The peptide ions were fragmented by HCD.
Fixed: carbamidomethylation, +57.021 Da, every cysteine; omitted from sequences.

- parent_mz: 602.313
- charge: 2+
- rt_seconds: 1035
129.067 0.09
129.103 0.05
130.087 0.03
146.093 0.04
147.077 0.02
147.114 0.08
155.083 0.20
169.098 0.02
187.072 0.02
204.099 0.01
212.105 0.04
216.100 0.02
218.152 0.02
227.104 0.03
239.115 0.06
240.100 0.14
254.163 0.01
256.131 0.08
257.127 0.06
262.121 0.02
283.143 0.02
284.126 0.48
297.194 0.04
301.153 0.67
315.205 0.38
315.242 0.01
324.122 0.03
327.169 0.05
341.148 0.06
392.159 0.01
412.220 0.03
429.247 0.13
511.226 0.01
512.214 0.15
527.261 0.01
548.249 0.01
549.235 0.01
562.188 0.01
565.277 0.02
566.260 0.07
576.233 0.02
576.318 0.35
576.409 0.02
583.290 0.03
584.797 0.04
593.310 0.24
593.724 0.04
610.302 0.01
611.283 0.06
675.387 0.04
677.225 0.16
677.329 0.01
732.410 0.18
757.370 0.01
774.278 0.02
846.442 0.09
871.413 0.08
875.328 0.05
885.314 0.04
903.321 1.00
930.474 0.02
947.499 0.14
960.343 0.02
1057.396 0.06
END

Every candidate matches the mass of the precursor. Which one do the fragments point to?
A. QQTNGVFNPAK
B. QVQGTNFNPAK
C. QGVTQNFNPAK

Option A: QQTNGVFNPAK. Match counts for b and y ions: 9 for A, 5 for B and 5 for C.

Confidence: 99%
Marked peaks:
y1-H2O	129.103
y1-NH3	130.087
y1	147.114
y2	218.152
b2-H2O	239.115
b2-NH3	240.100
b2	257.127
int NPA	283.143
y3-H2O	297.194
y3	315.205
b3-NH3	341.148
y4-NH3	412.220
y4	429.247
b5-H2O	511.226
b5-NH3	512.214
y5	576.318
precursor-H2O(2+)	593.310
b6-H2O	610.302
b6-NH3	611.283
y6	675.387
y7	732.410
b7-H2O	757.370
b8-H2O	871.413
y9-NH3	930.474
y9	947.499